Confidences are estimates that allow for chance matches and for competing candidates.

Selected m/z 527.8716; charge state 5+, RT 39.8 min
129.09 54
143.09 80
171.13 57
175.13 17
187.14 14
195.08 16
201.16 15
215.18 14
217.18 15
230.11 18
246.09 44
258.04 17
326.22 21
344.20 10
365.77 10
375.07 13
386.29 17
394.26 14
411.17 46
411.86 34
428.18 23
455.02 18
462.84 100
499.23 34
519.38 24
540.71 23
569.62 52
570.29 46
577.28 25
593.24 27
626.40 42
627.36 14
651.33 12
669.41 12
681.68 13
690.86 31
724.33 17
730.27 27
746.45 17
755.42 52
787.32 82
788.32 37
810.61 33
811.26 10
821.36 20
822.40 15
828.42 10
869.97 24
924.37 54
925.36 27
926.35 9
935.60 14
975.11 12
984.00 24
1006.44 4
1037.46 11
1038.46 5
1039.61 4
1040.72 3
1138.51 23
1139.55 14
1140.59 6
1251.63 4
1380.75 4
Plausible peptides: {"VAAGEKIPMTQEEITLHGHAFEAR": "confident, 99%"}
Formula: C115H183N33O36S; Monoisotopic mass: 2634.3224 Da; Precursor error: -0.3 ppm; Explained intensity: 61%; Bond coverage: 17 of 23; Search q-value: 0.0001; Order not shown by the fragments: V1-A2, A3-E5, K6-I7, T10-Q11, A20-F21
Assignments: 462.84 y8 2+; 787.32 y7; 143.09 a2; 171.13 b2; 924.37 y8; 755.42 y13 2+; 246.09 y2; 626.40 y11 2+; 788.32 y7 iso1; 690.86 y12 2+; 925.36 y8 iso1; 730.27 y6; 593.24 y5; 519.38 y9 2+; 869.97 y15 2+; 984.00 y17 2+; 428.18 b5; 1138.51 y10; 821.36 b23 3+; 175.13 y1; 746.45 y13-H2O 2+; 394.26 y7 2+; 1139.55 y10 iso1; 935.60 y16 2+; 375.07 y3; 681.68 b19 3+ or y12-H2O 2+; 669.41 b7; 651.33 b7-H2O; 975.11 y17-H2O 2+; 1037.46 y9; 365.77 y6 2+; 1038.46 y9 iso1; 1251.63 y11; 1380.75 y12

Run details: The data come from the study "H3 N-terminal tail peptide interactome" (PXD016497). Taxon: Xenopus laevis. Sample conditions: material: egg extract; extract: biotinylated H3.3 N-terminal tail peptide pull-down, streptavidin beads. Enzyme used for proteolysis: trypsin. The spectra come from Orbitrap Fusion, and fragmentation was by HCD. MS2 resolution: low (0.5 m/z tolerance).